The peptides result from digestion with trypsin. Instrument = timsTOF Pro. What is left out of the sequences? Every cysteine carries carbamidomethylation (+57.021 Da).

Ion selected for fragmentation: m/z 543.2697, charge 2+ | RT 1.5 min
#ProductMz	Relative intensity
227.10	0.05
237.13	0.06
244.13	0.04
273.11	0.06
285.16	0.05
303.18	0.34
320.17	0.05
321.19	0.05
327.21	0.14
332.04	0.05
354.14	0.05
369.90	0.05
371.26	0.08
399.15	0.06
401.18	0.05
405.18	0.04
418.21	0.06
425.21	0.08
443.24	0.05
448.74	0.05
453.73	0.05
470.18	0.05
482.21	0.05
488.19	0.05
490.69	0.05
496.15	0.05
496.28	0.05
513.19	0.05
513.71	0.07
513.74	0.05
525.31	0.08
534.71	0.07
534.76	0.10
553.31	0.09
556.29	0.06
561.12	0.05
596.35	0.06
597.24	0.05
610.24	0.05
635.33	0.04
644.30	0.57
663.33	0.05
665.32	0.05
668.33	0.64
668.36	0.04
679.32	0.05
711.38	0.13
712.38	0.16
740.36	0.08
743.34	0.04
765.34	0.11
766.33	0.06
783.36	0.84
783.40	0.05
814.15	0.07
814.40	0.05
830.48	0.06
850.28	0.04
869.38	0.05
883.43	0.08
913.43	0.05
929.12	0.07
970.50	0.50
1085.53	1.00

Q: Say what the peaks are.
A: {"parent+": 1085.53, "b7+": 783.36, "b6+": 668.33, "y5+": 644.30, "y8+": 970.50, "y2+": 303.18, "int GLR": 327.21, "b7-H2O+": 765.34, "parent-NH3++": 534.76, "b4-NH3+": 425.21, "y3+": 418.21, "b7-NH3+": 766.33, "int PE": 227.10, "y2-H2O+": 285.16, "y3-NH3+": 401.18}

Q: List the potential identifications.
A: DGLRPEDQR [95%]